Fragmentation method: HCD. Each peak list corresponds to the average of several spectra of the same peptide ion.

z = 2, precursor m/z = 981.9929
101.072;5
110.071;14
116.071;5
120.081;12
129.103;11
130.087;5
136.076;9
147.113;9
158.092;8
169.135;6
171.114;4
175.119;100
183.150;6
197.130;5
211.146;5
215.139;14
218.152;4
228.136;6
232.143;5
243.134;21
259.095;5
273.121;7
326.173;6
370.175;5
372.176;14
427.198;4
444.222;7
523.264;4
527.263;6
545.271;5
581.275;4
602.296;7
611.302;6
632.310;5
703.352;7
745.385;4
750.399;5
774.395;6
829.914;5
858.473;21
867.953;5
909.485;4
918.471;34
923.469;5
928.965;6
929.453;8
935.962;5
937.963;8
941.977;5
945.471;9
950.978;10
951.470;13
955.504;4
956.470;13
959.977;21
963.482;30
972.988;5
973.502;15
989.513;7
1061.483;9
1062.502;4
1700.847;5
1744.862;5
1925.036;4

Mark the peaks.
{"y1-NH3": 158.092, "int. VP-CO": 169.135, "y1": 175.119, "int. PI-CO": 183.150, "int. VP": 197.130, "int. PI": 211.146, "a2": 215.139, "b2": 243.134, "int. EE": 259.095, "y2-NH3": 273.121, "y3-NH3": 370.175, "b3": 372.176, "y4-NH3": 427.198, "y4": 444.222, "y5-H2O": 527.263, "y5": 545.271, "y11-H2O^2": 602.296, "y11^2": 611.302, "y6": 632.310, "y7": 745.385, "y8": 858.473, "precursor-H2O^2": 972.988}

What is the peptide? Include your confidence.
1) IEELTGVPIDIISTGPDR with a potassium ion in place of a proton (+37.956 Da) (unlocalised) [confident]

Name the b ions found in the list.
b2 and b3.

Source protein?
Adenylosuccinate synthetase (purA, P0A7D4), residues 403 to 420.

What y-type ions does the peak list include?
y1, y4, y5, y6, y7, y8 and y11.